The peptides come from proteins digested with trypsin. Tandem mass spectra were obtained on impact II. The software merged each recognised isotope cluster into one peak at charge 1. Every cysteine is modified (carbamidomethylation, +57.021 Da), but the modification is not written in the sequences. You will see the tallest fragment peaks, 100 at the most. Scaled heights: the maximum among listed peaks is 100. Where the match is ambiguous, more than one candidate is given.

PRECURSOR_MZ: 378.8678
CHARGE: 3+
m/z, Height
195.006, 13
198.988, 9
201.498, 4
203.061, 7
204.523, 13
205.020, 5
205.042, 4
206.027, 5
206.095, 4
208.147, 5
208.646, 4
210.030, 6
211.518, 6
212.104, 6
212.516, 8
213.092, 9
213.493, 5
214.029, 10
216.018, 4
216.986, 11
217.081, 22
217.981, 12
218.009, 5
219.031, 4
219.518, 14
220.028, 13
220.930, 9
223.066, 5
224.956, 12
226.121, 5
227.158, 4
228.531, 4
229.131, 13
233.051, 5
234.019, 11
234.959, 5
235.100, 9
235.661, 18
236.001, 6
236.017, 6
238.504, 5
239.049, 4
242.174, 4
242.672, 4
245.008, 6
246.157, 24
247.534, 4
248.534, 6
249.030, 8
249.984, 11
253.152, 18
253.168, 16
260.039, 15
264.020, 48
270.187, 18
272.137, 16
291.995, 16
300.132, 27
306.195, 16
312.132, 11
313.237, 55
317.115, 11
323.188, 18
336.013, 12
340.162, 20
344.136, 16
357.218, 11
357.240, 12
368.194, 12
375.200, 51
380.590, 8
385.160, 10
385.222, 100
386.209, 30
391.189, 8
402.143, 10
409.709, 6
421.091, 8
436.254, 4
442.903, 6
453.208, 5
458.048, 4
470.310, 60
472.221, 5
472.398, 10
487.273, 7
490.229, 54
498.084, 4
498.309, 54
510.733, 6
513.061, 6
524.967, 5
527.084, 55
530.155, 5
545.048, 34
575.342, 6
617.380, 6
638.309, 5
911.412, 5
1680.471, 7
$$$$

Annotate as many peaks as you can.
246.157 is y(2) | 375.200 is y(3) | 490.229 is y(4) | 385.222 is b(3) | 498.309 is b(4) | 323.188 is b(5)++ | 229.131 is y(2)-NH3 | 472.221 is y(4)-H2O | 253.168 is b(2)-NH3 | 368.194 is b(3)-NH3 | 470.310 is a(4)

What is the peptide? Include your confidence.
1. IRDLFDEAR | near certain

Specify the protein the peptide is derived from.
Ribosome biogenesis ATPase RIX7 (RIX7, Q07844), residues 287 to 295.